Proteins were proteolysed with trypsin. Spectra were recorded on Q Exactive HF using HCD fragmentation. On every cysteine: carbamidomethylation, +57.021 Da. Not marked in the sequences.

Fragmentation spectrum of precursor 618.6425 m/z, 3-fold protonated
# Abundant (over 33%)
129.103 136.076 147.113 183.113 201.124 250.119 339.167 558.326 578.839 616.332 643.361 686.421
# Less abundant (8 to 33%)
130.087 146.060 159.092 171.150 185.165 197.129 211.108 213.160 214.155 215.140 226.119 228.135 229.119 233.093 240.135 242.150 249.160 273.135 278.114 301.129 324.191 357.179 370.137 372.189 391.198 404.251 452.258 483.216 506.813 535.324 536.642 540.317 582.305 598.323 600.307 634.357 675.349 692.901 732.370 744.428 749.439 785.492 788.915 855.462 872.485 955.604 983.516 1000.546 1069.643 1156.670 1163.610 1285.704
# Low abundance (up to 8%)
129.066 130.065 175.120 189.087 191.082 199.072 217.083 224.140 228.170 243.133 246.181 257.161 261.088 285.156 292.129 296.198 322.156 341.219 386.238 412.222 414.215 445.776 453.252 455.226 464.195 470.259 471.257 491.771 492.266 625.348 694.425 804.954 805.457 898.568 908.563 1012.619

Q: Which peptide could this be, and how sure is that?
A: NYLNWYQQKPDGTVK
Conf.: near certain
Runners-up: -

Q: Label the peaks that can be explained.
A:
  250.119 a2+
  136.076 imm. Y
  129.103 y1-H2O+
  616.332 y6+
  147.113 y1+
  159.092 imm. W
  130.087 y1-NH3+
  404.251 y4+
  278.114 b2+
  1163.610 y10+
  582.305 y10++
  744.428 y7+
  391.198 b3+
  732.370 y12++
  1000.546 y9+
  983.516 y9-NH3+
  788.915 y13++
  855.462 y8-NH3+
  598.323 y6-H2O+
  675.349 y11++
  872.485 y8+
  414.215 internal LNW
  246.181 y2+
  228.170 y2-H2O+
  464.195 internal NWY
  386.238 y4-H2O+
  491.771 y9-H2O++
  261.088 b2-NH3+
  492.266 y9-NH3++

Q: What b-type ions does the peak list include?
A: b2 and b3.

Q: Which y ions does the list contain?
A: y1, y2, y4, y6, y7, y8, y9, y10, y11, y12 and y13.